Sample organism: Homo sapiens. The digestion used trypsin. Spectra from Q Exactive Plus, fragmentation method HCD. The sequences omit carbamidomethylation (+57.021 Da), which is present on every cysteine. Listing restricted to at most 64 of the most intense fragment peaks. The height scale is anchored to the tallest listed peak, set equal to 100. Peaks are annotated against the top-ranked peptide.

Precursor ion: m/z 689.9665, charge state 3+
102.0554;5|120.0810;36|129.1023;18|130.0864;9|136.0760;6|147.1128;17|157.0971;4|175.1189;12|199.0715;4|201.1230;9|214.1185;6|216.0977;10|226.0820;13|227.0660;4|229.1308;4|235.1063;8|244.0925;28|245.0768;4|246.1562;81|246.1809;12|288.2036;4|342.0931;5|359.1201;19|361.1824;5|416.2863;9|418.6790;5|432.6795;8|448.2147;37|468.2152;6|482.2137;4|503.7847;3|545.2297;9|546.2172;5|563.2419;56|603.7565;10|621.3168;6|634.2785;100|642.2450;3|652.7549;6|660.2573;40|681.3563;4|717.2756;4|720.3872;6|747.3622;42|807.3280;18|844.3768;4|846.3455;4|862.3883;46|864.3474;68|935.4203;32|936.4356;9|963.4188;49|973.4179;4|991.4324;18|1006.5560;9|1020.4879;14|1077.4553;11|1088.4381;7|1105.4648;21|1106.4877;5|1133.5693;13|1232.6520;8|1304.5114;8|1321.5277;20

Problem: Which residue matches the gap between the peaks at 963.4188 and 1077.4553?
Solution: The difference is 114.0365, which corresponds to asparagine (N), residue mass 114.0429.

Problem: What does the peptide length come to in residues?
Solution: 19 residues.

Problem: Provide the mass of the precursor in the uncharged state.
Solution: 2066.878 Da. Working: subtract the proton mass 1.00728 from the m/z, then multiply by 3.

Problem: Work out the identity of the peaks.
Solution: y(6) = 634.28; y(2) = 246.16; b(8) = 864.35; y(5) = 563.24; b(9) = 963.42; y(8) = 862.39; y(7) = 747.36; b(6) = 660.26; y(4) = 448.21; imm F = 120.08; a(9) = 935.42; internal-NE = 244.09; y(10) = 1105.46; b(12) = 1321.53; internal-NED = 359.12; b(7) = 807.33; internal-GV-CO = 129.10; y(9) = 991.43; internal-NE-H2O = 226.08; y(1) = 175.12; b(10) = 1077.46; b(11)++ = 603.76; y(4)-NH3++ = 216.10; b(5) = 545.23; b(12)-NH3 = 1304.51; b(8)++ = 432.68; y(10)-NH3 = 1088.44; internal-VN = 214.12; b(12)-NH3++ = 652.75; y(3) = 361.18; y(5)-NH3 = 546.22; imm E = 102.06; internal-ED-H2O = 227.07; internal-ED = 245.08; y(8)-H2O = 844.38; y(9)-H2O = 973.42; internal-GV = 157.10; b(9)++ = 482.21; y(2)-NH3 = 229.13; b(6)-H2O = 642.25

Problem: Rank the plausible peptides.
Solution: GDRSEDFGVNEDLADSDAR (secure, 99%)